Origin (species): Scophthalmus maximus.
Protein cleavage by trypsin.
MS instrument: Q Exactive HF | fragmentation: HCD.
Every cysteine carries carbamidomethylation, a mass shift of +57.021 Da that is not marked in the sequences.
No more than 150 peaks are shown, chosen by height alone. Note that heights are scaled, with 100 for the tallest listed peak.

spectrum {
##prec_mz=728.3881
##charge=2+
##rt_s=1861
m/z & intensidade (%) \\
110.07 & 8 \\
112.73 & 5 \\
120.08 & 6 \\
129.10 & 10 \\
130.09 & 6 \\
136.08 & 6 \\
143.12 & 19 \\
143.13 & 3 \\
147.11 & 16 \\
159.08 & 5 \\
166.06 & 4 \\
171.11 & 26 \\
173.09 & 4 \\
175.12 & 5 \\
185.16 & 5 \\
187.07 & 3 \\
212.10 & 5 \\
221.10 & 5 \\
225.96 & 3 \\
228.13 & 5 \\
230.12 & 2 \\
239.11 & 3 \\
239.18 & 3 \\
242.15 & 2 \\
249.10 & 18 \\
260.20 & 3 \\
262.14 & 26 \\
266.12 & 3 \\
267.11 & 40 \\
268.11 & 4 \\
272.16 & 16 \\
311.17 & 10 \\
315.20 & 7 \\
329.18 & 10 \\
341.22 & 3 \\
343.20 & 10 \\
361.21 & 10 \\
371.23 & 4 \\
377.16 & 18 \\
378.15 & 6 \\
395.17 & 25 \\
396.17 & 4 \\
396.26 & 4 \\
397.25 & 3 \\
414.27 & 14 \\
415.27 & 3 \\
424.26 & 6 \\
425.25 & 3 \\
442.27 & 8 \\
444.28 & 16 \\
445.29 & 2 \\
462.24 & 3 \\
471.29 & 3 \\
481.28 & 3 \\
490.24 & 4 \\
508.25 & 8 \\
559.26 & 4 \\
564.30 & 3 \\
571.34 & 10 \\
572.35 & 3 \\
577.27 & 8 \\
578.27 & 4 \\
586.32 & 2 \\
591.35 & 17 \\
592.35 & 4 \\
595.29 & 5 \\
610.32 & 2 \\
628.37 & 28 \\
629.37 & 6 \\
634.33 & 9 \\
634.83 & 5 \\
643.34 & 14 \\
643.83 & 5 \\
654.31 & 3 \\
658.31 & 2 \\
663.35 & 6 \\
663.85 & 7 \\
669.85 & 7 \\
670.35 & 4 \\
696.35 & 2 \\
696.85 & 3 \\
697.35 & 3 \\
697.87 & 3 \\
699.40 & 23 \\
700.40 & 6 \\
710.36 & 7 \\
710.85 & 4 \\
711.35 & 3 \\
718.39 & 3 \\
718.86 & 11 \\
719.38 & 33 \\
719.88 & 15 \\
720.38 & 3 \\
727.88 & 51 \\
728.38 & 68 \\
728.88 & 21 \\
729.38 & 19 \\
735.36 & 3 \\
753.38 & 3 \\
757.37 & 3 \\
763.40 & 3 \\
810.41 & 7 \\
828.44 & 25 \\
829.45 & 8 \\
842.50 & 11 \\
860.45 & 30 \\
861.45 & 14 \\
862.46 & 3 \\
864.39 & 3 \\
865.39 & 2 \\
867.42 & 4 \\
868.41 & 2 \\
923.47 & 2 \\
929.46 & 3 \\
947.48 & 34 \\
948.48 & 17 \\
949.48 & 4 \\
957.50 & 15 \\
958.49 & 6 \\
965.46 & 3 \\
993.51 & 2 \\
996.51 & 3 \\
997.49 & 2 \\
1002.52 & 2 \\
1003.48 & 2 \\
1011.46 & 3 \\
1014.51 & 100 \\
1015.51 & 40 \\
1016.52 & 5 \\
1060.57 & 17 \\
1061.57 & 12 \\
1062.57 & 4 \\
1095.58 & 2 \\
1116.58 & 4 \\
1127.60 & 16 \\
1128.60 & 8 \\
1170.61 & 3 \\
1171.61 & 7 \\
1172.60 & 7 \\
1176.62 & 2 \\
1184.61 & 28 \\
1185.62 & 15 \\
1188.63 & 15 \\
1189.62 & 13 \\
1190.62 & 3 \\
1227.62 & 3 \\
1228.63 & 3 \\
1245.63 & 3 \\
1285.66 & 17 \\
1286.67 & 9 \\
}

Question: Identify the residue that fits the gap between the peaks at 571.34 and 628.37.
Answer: Difference 57.03, in line with glycine (G) (residue mass 57.02).

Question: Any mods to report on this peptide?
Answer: Negative.

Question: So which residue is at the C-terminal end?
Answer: Lysine, i.e. K.

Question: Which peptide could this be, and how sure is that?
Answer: VATGLGEEAGPLVDK
Match confidence: secure
Lower-ranked matches: none close

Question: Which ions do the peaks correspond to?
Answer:
y10: 1014.51
y10 M+1: 1015.51
parent-18^2: 719.38
y12: 1184.61
y6: 628.37
y2: 262.14
b2: 171.11
y8: 828.44
y7: 699.40
a2: 143.12
y13: 1285.66
y11: 1127.60
b3: 272.16
y1: 147.11
y12 M+1: 1185.62
y9: 957.50
parent-18^2 M+1: 719.88
y13^2: 643.34
a5: 414.27
y1-18: 129.10
y5: 571.34
b4: 329.18
y3: 361.21
y3-18: 343.20
b4-18: 311.17
y13-18^2: 634.33
y13 M+1: 1286.67
b5: 442.27
y8 M+1: 829.45
y11 M+1: 1128.60
y14-18^2: 669.85
y7 M+1: 700.40
b5-18: 424.26
y6 M+1: 629.37
y1-17: 130.09
internal-TG: 159.08
y13^2 M+1: 643.83
y10 M+2: 1016.52
y13-18^2 M+1: 634.83
internal-GLG: 228.13
internal-ATG-18: 212.10
b10-18: 867.42
internal-AT: 173.09
y14-18^2 M+1: 670.35
b6-18: 481.28
b8: 757.37
y11^2: 564.30
a5 M+1: 415.27
parent-18^2 M+2: 720.38
y5 M+1: 572.35
internal-GE: 187.07
b7-18: 610.32
y10-17: 997.49
b13-18: 1176.62
b12: 1095.58
internal-ATG: 230.12
b10-18 M+1: 868.41
Probable co-eluting peptide: EHQISPGDFPSLK (2+, m/z 727.87): y2 260.20, b2 267.11, b3 395.17, y4 444.28, b4 508.25, y5 591.35, y7 763.40, y8 860.45, b8 864.39, y9 947.48, y10 1060.57, y11 1188.63